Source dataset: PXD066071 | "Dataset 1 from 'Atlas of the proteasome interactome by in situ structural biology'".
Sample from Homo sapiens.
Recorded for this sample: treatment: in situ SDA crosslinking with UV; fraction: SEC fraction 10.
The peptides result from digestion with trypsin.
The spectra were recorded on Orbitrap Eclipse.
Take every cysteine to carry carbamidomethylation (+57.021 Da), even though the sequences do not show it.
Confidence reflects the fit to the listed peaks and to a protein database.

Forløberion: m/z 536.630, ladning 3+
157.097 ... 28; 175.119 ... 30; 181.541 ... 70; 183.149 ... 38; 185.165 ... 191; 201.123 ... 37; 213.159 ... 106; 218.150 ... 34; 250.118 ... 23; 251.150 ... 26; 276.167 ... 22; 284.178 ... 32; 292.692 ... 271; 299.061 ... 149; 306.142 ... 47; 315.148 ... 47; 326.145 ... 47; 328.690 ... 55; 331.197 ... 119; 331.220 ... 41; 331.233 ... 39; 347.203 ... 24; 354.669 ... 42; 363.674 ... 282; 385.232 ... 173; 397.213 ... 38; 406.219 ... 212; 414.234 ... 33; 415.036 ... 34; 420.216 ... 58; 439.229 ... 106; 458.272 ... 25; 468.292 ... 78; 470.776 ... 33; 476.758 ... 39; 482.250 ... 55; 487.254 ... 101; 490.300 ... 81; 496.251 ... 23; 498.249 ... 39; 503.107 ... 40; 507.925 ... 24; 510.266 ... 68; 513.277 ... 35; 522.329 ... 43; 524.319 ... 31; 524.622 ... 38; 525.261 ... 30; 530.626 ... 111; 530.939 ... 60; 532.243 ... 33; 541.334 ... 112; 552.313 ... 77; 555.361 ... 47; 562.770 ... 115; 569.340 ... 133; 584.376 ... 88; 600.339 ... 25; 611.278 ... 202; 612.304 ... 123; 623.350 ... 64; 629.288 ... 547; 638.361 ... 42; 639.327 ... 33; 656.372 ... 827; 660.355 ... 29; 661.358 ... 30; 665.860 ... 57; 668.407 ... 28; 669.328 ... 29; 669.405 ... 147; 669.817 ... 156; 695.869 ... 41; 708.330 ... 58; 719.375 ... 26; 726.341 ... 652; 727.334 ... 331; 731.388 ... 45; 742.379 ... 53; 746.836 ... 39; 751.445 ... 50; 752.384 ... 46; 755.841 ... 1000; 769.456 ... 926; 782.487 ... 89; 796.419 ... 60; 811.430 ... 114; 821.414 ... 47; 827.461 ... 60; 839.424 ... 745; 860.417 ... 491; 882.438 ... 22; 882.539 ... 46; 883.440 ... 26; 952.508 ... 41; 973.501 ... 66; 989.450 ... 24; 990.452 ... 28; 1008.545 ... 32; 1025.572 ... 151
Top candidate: ELRDDPIISTHLAK - very high, 99%
Formula: C70H118N20O23 | Share of listed intensity explained: 51% | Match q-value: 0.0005 | Protein's organism: Homo sapiens | Order taken from the database: E1-D5
Matched peaks: {"y7": 769.456, "y6": 656.372, "b7": 839.424, "b6": 726.341, "b5": 629.288, "b6++": 363.674, "b5-H2O": 611.278, "y7++": 385.232, "y5": 569.340, "a7": 811.430, "precursor-H2O+++": 530.626, "internal ISTH": 439.229, "y9++": 490.300, "y4": 468.292, "y5-NH3": 552.313, "b7++": 420.216, "b6-H2O": 708.330, "y6++": 328.690, "y7-H2O": 751.445, "b5++": 315.148, "b5-H2O++": 306.142, "internal STH": 326.145, "b7-H2O": 821.414, "y8": 882.539, "b13++": 731.388, "y6-H2O": 638.361, "b6-H2O++": 354.669, "b12++": 695.869, "b8": 952.508, "b8++": 476.758, "y3": 331.233, "y2-NH3": 201.123, "y2": 218.150, "b11++": 639.327, "internal HL": 251.150, "b4-H2O": 496.251, "y5-H2O++": 276.167}